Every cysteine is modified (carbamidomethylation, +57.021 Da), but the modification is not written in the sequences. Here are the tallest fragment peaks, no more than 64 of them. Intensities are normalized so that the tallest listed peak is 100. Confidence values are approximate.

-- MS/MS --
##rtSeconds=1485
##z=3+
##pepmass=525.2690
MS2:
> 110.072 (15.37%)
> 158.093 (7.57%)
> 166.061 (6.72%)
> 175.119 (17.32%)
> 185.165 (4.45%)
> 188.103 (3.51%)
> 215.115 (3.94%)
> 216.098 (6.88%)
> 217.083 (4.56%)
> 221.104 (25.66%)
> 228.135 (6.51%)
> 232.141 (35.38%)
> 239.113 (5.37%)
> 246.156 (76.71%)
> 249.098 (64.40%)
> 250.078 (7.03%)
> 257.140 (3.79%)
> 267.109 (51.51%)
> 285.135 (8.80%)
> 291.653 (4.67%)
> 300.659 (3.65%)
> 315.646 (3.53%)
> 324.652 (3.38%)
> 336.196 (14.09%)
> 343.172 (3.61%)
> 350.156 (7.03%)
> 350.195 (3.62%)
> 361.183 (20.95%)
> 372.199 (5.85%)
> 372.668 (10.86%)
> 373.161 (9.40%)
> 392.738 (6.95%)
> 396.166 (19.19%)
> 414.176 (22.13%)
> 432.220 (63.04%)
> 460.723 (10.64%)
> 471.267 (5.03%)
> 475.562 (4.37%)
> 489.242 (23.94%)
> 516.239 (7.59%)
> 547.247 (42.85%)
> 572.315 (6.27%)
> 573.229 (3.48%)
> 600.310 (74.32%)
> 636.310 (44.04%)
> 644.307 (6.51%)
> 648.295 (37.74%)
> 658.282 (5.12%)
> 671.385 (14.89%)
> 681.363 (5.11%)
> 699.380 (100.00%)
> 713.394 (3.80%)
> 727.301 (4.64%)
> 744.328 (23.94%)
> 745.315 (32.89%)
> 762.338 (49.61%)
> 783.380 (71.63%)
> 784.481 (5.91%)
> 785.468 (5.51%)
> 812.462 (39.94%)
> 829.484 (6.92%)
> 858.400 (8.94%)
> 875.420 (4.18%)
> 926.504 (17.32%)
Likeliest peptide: GGTRVEVLNTDAEGR
Match confidence: 0.99
Modified residues: none
Elemental formula: C63H108N22O25
Theoretical neutral mass: 1572.7856 Da
Species: Frankia alni
Interpreted peaks:
699.380,b7
600.310,b6
432.220,y4
762.338,y7
547.247,y5
812.462,b8
648.295,y6
232.141,y2
745.315,y7-NH3
744.328,y7-H2O
361.183,y3
175.119,y1
926.504,b9
671.385,a7
372.668,y7-H2O²⁺
373.161,y7-NH3²⁺
858.400,y8-NH3
158.093,y1-NH3
216.098,b3
228.135,internal LN
572.315,a6
372.199,b4
681.363,b7-H2O
471.267,b5
291.653,b6-H2O²⁺
217.083,internal TD
875.420,y8
215.115,y2-NH3
300.659,b6²⁺
350.195,b7²⁺
343.172,y3-H2O
315.646,y6-H2O²⁺
188.103,a3
324.652,y6²⁺

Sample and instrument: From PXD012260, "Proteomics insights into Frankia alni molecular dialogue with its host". The sample material stems from Frankia alni ACN14a. Digested with trypsin. Instrument for these spectra: Q Exactive.